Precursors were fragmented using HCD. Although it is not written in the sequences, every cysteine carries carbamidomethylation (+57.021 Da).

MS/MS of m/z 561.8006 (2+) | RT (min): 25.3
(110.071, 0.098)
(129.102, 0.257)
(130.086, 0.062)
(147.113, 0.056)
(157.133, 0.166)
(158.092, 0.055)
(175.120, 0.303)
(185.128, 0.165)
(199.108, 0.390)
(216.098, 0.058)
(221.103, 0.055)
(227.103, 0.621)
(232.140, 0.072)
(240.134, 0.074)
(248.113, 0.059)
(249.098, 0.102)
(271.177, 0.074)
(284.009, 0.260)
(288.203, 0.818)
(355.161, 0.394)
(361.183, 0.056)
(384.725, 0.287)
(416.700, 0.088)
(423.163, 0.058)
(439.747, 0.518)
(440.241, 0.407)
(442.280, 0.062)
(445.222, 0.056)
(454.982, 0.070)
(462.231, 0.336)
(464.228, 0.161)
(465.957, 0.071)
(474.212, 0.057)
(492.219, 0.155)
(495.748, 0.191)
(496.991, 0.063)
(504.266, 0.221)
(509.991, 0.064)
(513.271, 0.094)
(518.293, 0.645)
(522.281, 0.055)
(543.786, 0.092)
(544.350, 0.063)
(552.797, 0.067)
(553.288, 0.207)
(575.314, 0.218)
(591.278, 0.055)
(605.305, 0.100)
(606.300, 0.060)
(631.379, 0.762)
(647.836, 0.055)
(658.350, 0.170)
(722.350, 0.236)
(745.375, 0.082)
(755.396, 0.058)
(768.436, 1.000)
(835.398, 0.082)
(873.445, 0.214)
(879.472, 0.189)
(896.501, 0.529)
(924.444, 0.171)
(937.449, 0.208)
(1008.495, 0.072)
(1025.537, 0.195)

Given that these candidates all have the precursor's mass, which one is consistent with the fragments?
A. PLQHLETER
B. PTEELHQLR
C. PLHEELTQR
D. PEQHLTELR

Answer: D (PEQHLTELR). Matched b and y ions by option: 3 for A, 6 for B, 4 for C and 14 for D.

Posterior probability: 0.99
Marked peaks: immonium H = 110.07, y1-NH3 = 158.09, y1 = 175.12, a2 = 199.11, b2 = 227.10, y2-NH3 = 271.18, y2 = 288.20, b3 = 355.16, y6++ = 384.73, y7-H2O++ = 439.75, y7-NH3++ = 440.24, a4 = 464.23, b4-H2O = 474.21, b4 = 492.22, y8-H2O++ = 504.27, y8++ = 513.27, y4 = 518.29, precursor-H2O++ = 552.80, precursor-NH3++ = 553.29, b5 = 605.31, y5 = 631.38, y6 = 768.44, b7 = 835.40, y7-NH3 = 879.47, y7 = 896.50, y8 = 1025.54